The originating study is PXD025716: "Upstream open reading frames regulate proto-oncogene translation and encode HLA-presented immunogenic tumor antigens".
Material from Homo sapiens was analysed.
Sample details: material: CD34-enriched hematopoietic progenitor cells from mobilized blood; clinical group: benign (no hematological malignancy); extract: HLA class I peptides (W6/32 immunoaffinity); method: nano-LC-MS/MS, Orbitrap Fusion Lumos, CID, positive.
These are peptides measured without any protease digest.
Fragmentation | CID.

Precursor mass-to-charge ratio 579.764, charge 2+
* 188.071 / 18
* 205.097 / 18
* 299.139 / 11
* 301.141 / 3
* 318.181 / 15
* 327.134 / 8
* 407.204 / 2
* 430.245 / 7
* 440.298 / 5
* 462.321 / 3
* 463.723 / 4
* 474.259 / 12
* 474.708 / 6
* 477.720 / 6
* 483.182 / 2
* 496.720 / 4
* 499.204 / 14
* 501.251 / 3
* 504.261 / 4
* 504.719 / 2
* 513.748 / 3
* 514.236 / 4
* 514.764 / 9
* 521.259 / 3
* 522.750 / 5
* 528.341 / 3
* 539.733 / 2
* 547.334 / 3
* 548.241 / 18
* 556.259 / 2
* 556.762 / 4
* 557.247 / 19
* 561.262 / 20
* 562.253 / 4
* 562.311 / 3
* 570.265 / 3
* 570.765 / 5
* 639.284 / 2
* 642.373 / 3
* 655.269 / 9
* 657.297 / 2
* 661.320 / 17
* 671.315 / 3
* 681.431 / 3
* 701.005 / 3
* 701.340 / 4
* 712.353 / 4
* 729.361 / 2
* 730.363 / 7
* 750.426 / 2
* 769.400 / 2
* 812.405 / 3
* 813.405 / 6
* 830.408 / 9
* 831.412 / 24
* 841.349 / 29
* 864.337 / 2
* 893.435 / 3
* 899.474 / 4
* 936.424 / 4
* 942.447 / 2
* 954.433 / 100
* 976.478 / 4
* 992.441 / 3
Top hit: SEEHTAWLW
Confidence: 99%
Molecular formula: C54H71N13O16
Explained intensity: 40%
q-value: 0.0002
From protein: Natural killer cells antigen CD94 (KLRD1, Q13241)
Order not shown by the fragments: S1-E2, T5-A6
Explained peaks: 205.097 y1, 318.181 y2, 504.261 y3, 813.405 y6, 407.204 y6++, 942.447 y7, 483.182 b4, 655.269 b6, 841.349 b7, 954.433 b8, 477.720 b8++, 936.424 b8-H2O, 570.765 precursor-H2O++